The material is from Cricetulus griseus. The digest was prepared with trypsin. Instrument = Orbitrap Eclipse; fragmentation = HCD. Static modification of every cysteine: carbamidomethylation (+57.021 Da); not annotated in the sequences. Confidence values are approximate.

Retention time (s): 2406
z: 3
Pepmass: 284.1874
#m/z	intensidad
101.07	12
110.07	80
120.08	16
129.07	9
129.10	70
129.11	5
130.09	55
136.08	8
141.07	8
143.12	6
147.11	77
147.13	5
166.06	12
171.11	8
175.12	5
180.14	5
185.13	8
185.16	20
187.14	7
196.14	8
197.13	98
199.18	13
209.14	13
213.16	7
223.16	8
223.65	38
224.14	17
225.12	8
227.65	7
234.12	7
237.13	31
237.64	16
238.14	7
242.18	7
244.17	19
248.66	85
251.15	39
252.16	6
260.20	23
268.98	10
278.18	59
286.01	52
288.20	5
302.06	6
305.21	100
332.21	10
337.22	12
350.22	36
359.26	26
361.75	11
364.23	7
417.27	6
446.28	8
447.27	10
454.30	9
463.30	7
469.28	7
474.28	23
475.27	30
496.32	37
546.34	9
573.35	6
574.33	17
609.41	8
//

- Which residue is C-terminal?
  Lysine [K].

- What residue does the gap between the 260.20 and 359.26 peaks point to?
  Spacing 99.06 -> valine (V), residue mass 99.07.

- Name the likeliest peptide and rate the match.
  QLLHVIK
Probability: 0.98

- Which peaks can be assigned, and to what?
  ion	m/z
y5^2	305.21
y4^2	248.66
H immonium	110.07
y1	147.11
y1-H2O	129.10
p-H2O^3	278.18
y1-NH3	130.09
int LH	251.15
y4	496.32
int LHV	350.22
int HV	237.13
b4-NH3	475.27
y3	359.26
b4-H2O	474.28
y2	260.20
int VI-CO	185.16
b2-H2O	224.14
b5-NH3	574.33
b4-H2O^2	237.64
int HV-CO	209.14
b3-H2O	337.22
a1	101.07
y6^2	361.75
b2-NH3	225.12
y5	609.41
int LH-CO	223.16
int LLH	364.23
y2-H2O	242.18
int LLHV	463.30
int VI	213.16
b5-H2O	573.35
y3^2	180.14

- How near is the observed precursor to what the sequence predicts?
  Computed m/z 284.1885, giving -3.8 ppm error.